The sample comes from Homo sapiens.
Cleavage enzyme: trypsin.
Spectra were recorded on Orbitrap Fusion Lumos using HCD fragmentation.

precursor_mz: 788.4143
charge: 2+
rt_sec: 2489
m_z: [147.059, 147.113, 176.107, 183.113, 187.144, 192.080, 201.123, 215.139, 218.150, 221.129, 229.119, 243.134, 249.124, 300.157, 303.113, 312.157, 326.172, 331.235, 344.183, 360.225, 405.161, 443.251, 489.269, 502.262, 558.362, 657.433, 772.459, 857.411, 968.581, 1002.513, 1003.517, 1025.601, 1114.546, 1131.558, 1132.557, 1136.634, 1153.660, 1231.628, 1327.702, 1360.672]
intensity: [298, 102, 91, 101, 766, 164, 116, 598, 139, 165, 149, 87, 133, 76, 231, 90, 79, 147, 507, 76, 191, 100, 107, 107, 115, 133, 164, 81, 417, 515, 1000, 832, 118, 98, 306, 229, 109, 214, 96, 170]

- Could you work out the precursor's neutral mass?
  The calculation (m/z − 1.00728) × 2 returns 1574.814 Da.

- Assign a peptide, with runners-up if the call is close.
  FTC[+71.0371]QGPVDVNILAK (prob. 0.90)

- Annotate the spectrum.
  147.113 [y1+], 218.150 [y2+], 331.235 [y3+], 558.362 [y5+], 657.433 [y6+], 772.459 [y7+], 968.581 [y9+], 1025.601 [y10+], 1153.660 [y11+], 1327.702 [y12+], 249.124 [b2+], 201.123 [y2-NH3+], 1136.634 [y11-NH3+], 405.161 [b3-H2O+], 221.129 [a2+], 312.157 [int. PVD]